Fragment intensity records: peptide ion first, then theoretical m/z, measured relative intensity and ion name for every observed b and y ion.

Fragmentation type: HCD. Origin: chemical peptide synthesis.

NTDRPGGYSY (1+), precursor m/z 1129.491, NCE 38
216.098,372 = b2
269.113,247 = y2
487.226,689 = b4
643.272,999 = y6
799.373,959 = y7
861.385,59 = b8
914.400,113 = y8
948.417,192 = b9

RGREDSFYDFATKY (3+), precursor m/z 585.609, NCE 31
182.081,91 = y1
185.619,4 = b3^2+
214.130,2 = b2
250.140,11 = b4^2+
307.654,334 = b5^2+
310.176,227 = y2
351.170,21 = b6^2+
370.231,11 = b3
411.224,60 = y3
424.704,21 = b7^2+
482.261,16 = y4
499.274,4 = b4
506.236,42 = b8^2+
527.748,18 = y8^2+
563.749,999 = b9^2+
571.264,11 = y9^2+
614.300,35 = b5
628.777,17 = y10^2+
629.329,45 = y5
637.283,424 = b10^2+
672.802,780 = b11^2+
693.298,9 = y11^2+
723.326,581 = b12^2+
744.356,11 = y6
787.373,107 = b13^2+
907.420,6 = y7
1141.520,18 = y9

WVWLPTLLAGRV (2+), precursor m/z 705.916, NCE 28
118.086,16 = y1
286.155,317 = b2
331.209,18 = y3
402.246,37 = y4
413.761,121 = y8^2+
470.303,12 = y9^2+
472.234,372 = b3
515.330,41 = y5
585.318,144 = b4
628.414,14 = y6
729.462,30 = y7
826.515,999 = y8
939.599,183 = y9
1125.678,442 = y10
1224.746,18 = y11

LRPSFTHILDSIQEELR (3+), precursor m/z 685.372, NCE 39
175.119,345 = y1
270.192,136 = b2
288.203,317 = y2
351.700,29 = b6^2+
417.246,128 = y3
420.230,591 = b7^2+
454.277,27 = b4
476.772,130 = b8^2+
533.314,34 = b9^2+
546.288,109 = y4
590.827,121 = b10^2+
601.346,167 = b5
634.343,43 = b11^2+
702.393,999 = b6
787.431,117 = y6
839.452,489 = b7
874.463,566 = y7
952.536,38 = b8
989.490,520 = y8
1102.574,727 = y9
1180.647,29 = b10
1215.658,180 = y10
1352.717,20 = y11

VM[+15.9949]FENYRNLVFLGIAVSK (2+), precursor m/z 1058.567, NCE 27
147.113,91 = y1
234.145,604 = y2
333.213,381 = y3
404.250,503 = y4
517.334,98 = y5
574.356,460 = y6
592.282,76 = b9^2+
641.816,149 = b10^2+
687.440,283 = y7
715.350,151 = b11^2+
771.892,95 = b12^2+
797.459,198 = y14^2+
800.403,999 = b13^2+
834.508,330 = y8
856.945,305 = b14^2+
892.464,320 = b15^2+
935.515,97 = y16^2+
1009.032,74 = y17^2+
1183.556,147 = b9
1282.625,445 = b10
1429.693,167 = b11
1542.777,257 = b12
1599.799,208 = b13
1712.883,171 = b14
1783.920,133 = b15
1882.988,158 = b16

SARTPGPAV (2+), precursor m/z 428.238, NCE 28
118.086,139 = y1
159.076,30 = b2
189.123,10 = y2
257.143,5 = b5^2+
285.653,54 = b6^2+
286.176,92 = y3
315.178,31 = b3
334.180,473 = b7^2+
343.198,14 = y4
369.698,368 = b8^2+
416.225,78 = b4
440.250,51 = y5
513.278,12 = b5
541.298,10 = y6
570.299,999 = b6
667.352,8 = b7
697.399,78 = y7
738.389,439 = b8
768.436,12 = y8

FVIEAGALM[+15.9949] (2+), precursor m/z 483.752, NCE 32
166.053,999 = y1
247.144,306 = b2
279.137,305 = y2
360.228,58 = b3
407.196,49 = y4
478.233,81 = y5
489.271,43 = b4
560.308,19 = b5
607.276,20 = y6
617.329,61 = b6
688.366,50 = b7
720.360,33 = y7

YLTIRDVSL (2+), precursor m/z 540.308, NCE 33
132.102,91 = y1
219.134,117 = y2
277.155,108 = b2
378.202,22 = b3
381.711,9 = b6^2+
589.330,64 = y5
647.388,9 = b5
702.414,115 = y6
762.414,103 = b6
803.462,999 = y7
861.483,85 = b7
916.546,160 = y8
948.515,70 = b8

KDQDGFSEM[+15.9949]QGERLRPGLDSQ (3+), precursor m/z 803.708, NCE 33
147.076,442 = y1
234.108,258 = y2
244.129,750 = b2
349.135,42 = y3
372.188,210 = b3
487.215,603 = b4
521.294,167 = y9^2+
544.236,37 = b5
585.815,43 = y10^2+
614.326,138 = y11^2+
616.294,649 = y6
678.355,211 = y12^2+
751.873,183 = y13^2+
772.395,174 = y7
778.337,83 = b7
816.394,103 = y14^2+
859.910,412 = y15^2+
885.479,143 = y8
933.444,139 = y16^2+
961.955,999 = y17^2+
1019.468,450 = y18^2+
1041.580,68 = y9
1083.498,489 = y19^2+
1088.508,69 = b19^2+
1132.024,99 = b20^2+
1141.011,632 = y20^2+

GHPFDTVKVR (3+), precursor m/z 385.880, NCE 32
175.119,278 = y1
195.088,999 = b2
201.645,16 = y3^2+
274.187,98 = y2
301.703,85 = y5^2+
359.216,52 = y6^2+
402.282,391 = y3
432.751,175 = y7^2+
481.277,552 = y8^2+
501.351,125 = y4
554.236,64 = b5
602.398,280 = y5
655.283,53 = b6
717.425,680 = y6
864.494,506 = y7

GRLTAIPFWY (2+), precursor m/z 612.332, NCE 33
182.081,116 = y1
306.695,21 = b6^2+
355.221,72 = b7^2+
368.160,238 = y2
499.299,153 = b5
515.229,20 = y3
521.795,58 = b9^2+
612.282,123 = y4
612.383,831 = b6
709.436,29 = b7
856.504,999 = b8
1042.583,63 = b9

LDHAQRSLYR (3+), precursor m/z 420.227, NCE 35
175.119,240 = y1
229.118,41 = b2
338.182,113 = y2
347.703,42 = y5^2+
366.177,44 = b3
411.733,178 = y6^2+
447.251,914 = y7^2+
451.266,32 = y3
515.781,999 = y8^2+
538.298,121 = y4
542.780,28 = b9^2+
565.273,57 = b5
573.294,589 = y9^2+